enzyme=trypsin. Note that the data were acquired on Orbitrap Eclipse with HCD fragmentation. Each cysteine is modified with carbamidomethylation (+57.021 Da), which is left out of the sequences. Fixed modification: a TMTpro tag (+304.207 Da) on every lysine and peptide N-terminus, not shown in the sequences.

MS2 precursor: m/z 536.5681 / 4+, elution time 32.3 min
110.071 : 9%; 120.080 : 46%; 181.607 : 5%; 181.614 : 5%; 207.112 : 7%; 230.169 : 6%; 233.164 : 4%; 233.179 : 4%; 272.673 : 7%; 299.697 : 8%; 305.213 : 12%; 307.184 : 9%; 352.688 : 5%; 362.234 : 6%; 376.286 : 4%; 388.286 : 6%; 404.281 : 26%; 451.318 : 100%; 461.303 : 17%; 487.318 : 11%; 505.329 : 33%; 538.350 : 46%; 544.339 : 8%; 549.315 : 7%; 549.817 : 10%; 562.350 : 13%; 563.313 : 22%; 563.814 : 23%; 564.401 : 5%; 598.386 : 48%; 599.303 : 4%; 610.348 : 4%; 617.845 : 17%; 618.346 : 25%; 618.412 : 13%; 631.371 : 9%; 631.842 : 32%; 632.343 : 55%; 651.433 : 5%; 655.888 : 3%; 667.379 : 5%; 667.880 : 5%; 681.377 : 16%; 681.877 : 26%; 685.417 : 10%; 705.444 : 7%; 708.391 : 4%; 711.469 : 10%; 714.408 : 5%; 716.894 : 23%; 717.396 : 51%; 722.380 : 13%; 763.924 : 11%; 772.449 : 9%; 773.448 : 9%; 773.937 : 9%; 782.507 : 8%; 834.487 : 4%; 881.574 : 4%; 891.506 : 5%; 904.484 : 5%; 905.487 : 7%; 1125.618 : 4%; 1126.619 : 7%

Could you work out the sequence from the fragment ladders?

Neutral mass 2142.243 Da (precursor m/z 536.5681, 4+).

Series: y; read from: C-terminus; start: water plus a proton (19.018):
y1 451.318: +432.300 = K(+304.21)
y2 598.386: +147.068 = F
y3 711.469: +113.083 = L/I
y4 782.507: +71.038 = A
y5 881.574: +99.067 = V
Gap from the last y ion to MH+: 1261.68 = a stretch of undetermined residues

b-ion ladder, read starting at the N-terminus, from a single proton (1.007):
b1 404.281: +403.274 = V with the terminal +304.21
b2 505.329: +101.048 = T
b3 618.412: +113.083 = L/I
b4 705.444: +87.032 = S
b5 834.487: +129.043 = E
b6 891.506: +57.019 = G
b8 1125.618: +234.112 = perhaps A + Y, or F + S, or H + P (order unknown)

Joining the ladders at b 1125.618 and y 881.574: 137.07 = H

What the steps support is VTLSEG<gap 234.112>HVALFK; they leave the rest open. Any L could be I.

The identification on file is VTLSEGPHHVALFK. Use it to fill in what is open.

Gap 234.112 -> PH (234.112)
The peptide's calculated mass is 2142.245 Da.

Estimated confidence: 0.99
Fragment annotation:
imm(H): 110.071
imm(F): 120.080
y2^2+: 299.697
whole tag: 305.213
a1: 376.286
b1: 404.281
y1: 451.318
b2-18: 487.318
b2: 505.329
b8^2+: 563.313
b8^2+ M+1: 563.814
y2: 598.386
b3: 618.412
b9^2+: 631.842
b10^2+: 681.377
b10^2+ M+1: 681.877
b4: 705.444
y3: 711.469
b11^2+: 716.894
y4: 782.507
b5: 834.487
y5: 881.574
b6: 891.506
b8: 1125.618